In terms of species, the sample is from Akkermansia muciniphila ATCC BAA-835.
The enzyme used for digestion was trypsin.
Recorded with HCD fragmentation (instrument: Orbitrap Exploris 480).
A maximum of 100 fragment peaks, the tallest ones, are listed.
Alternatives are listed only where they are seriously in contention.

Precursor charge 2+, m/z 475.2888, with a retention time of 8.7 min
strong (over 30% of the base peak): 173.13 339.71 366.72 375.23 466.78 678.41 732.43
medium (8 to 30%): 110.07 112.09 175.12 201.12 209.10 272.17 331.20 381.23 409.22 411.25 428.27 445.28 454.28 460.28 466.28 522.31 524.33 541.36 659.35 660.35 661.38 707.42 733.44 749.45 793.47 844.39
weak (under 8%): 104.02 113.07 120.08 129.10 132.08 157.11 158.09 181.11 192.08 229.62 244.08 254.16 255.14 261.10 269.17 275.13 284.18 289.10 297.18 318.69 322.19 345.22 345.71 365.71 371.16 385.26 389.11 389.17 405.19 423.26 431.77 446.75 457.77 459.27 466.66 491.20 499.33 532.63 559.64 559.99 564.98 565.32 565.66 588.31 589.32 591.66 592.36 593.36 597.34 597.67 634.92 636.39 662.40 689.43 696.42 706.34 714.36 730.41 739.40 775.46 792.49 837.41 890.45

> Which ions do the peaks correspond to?
175.12 -> y1 +R, 272.17 -> y2 +P, 428.27 -> y3 +R, 541.36 -> y4 +L, 749.45 -> y6 +AH, 375.23 -> y6(2+), 431.77 -> y7(2+) +I, 201.12 -> b2 +SI, 409.22 -> b4 +AH, 522.31 -> b5 +L, 678.41 -> b6 +R, 339.71 -> b6(2+), 775.46 -> b7 +P, 157.11 -> y1-H2O, 158.09 -> y1-NH3, 254.16 -> y2-H2O, 255.14 -> y2-NH3, 411.25 -> y3-NH3, 524.33 -> y4-NH3, 732.43 -> y6-NH3, 366.72 -> y6-NH3(2+), 423.26 -> y7-NH3(2+), 661.38 -> b6-NH3, 331.20 -> b6-NH3(2+), 173.13 -> a2, 381.23 -> a4, 466.28 -> parent-H2O(2+), 466.78 -> parent-NH3(2+), 181.11 -> int(AH-CO), 209.10 -> int(AH), 322.19 -> int(IAH), 110.07 -> immonium H, 112.09 -> immonium R-NH3

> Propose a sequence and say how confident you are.
SIAHLRPR
Match probability: 99%
Lower-ranked matches: none found

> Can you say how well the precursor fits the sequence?
The error is +1.4 ppm, given a calculated m/z of 475.2881.